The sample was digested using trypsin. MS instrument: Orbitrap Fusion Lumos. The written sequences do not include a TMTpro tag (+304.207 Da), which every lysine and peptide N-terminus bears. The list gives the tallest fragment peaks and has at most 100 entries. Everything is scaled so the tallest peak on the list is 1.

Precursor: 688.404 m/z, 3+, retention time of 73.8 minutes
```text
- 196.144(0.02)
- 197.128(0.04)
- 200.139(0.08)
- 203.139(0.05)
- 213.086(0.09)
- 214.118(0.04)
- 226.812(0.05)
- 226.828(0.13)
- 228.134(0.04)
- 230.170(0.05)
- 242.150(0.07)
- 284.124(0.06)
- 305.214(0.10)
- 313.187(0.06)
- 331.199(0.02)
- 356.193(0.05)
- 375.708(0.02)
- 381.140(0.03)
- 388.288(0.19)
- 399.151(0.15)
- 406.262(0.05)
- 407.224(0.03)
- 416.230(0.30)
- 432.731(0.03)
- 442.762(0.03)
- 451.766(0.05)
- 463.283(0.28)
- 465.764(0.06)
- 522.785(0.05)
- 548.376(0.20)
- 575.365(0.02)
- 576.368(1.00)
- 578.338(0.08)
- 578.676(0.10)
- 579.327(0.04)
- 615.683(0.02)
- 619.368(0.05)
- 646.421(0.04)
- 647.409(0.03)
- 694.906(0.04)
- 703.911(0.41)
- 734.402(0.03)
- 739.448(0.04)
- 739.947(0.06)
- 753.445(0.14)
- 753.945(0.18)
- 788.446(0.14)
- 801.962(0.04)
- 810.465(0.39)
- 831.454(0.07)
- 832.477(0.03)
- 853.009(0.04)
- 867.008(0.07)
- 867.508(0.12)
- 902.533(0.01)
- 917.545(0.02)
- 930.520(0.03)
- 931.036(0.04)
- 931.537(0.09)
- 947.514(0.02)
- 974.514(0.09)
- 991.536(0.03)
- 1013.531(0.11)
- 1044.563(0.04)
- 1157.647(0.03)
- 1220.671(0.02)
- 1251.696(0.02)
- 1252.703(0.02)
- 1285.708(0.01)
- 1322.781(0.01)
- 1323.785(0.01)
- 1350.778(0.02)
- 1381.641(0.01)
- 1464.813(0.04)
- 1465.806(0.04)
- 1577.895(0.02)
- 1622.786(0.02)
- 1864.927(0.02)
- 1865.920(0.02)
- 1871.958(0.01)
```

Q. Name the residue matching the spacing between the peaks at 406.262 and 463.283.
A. Spacing 57.021 -> glycine (G), residue mass 57.021.

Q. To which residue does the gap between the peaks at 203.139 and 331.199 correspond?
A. Difference 128.060, in line with glutamine (Q) (residue mass 128.059).

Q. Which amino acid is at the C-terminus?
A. Alanine, A.

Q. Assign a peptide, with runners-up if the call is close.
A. TGIPDADKVNIQIA (confidence 0.99)

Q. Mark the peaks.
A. b3 = 576.368, b8 2+ = 703.911, b10 2+ = 810.465, b2 = 463.283, a3 = 548.376, b9 2+ isotope = 753.945, internal-PDAD = 399.151, b9 2+ = 753.445, b5 = 788.446, b11 2+ isotope = 867.508, whole tag = 305.214, internal-PD = 213.086, b7 = 974.514, internal-NI-CO = 200.139, b11 2+ = 867.008, internal-IQ = 242.150, internal-PDADK = 831.454, internal-PDA = 284.124, y3-H2O = 313.187, internal-NIQ = 356.193, b1 = 406.262, y2 = 203.139, internal-NI = 228.134, internal-VN = 214.118, internal-KVN = 646.421, b8-H2O 2+ = 694.906, b12 2+ = 931.036, internal-DADK = 734.402, internal-DKV = 647.409, internal-PDADKV = 930.520, y3 = 331.199

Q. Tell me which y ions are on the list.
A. y2 and y3.